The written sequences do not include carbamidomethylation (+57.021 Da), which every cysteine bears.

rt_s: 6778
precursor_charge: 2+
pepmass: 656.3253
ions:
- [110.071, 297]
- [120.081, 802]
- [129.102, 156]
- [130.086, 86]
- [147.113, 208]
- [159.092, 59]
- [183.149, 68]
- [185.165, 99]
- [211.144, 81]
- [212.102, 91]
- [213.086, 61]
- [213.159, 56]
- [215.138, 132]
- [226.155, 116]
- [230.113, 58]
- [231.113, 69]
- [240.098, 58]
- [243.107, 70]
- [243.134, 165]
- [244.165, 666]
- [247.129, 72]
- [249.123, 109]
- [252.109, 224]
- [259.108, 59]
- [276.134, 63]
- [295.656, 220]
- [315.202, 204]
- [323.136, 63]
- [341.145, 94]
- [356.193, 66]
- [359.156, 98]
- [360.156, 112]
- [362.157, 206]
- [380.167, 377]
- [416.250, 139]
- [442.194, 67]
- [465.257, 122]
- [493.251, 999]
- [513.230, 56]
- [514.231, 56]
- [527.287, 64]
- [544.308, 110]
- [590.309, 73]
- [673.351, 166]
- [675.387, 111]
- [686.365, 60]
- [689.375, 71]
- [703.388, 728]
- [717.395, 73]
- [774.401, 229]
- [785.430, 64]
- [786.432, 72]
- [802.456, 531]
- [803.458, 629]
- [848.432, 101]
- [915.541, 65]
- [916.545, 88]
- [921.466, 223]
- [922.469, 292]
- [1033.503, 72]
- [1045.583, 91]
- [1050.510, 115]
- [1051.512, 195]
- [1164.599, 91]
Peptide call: TSFQMAAEWLK, high, 90%
Elemental formula: C60H90N14O17S | Calculated mass: 1310.6329 Da | Precursor error: +2.4 ppm | Share of listed intensity explained: 13% | Protein match: Exportin-5 (Xpo5, Q924C1) | Organism: Mus musculus | Observed mass: 1310.636 Da
Explained peaks: 120.081 -> immonium F | 129.102 -> y1-H2O | 130.086 -> y1-NH3 | 147.113 -> y1 | 159.092 -> immonium W | 717.395 -> y6 | 848.432 -> y7

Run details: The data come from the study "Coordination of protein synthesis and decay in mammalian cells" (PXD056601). Source species: Mus musculus. The peptides come from proteins digested with trypsin. How were the spectra acquired? On Orbitrap Exploris 480, using HCD.